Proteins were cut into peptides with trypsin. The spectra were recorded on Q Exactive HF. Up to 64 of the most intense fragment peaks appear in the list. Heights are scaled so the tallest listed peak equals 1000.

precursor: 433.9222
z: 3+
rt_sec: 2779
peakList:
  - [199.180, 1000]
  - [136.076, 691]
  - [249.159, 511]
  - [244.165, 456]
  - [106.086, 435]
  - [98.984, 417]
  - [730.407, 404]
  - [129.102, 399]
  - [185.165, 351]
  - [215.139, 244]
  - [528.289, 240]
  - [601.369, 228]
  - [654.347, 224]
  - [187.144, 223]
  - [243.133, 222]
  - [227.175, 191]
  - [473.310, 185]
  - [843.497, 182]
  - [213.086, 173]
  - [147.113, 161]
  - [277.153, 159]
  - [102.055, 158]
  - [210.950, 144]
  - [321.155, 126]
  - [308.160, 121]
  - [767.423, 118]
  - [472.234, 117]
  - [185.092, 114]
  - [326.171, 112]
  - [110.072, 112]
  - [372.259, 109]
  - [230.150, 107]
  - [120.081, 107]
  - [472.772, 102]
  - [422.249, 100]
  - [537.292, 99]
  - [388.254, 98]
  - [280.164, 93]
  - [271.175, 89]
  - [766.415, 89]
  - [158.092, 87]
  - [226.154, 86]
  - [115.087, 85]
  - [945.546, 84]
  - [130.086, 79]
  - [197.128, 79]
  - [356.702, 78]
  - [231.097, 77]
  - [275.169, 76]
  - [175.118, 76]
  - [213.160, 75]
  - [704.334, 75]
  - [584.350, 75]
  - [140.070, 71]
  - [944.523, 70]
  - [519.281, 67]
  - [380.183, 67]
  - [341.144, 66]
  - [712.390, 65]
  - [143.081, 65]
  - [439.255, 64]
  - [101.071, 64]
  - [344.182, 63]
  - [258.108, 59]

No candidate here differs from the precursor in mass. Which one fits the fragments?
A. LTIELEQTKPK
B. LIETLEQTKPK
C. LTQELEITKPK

B fits best. b and y ion matches: 9 for A, 11 for B and 6 for C.

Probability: 0.99
Fragment matches: 101.071 (immonium Q); 102.055 (immonium E); 129.102 (y1-H2O); 130.086 (y1-NH3); 147.113 (y1); 199.180 (a2); 226.154 (y2-H2O); 227.175 (b2); 244.165 (y2); 326.171 (int(IET-H2O)); 344.182 (int(IET)); 356.702 (y6-H2O 2+); 372.259 (y3); 422.249 (y7 2+); 439.255 (b4-H2O); 472.772 (y8 2+); 473.310 (y4); 528.289 (y9-H2O 2+); 537.292 (y9 2+); 601.369 (y5); 712.390 (y6-H2O); 730.407 (y6); 843.497 (y7)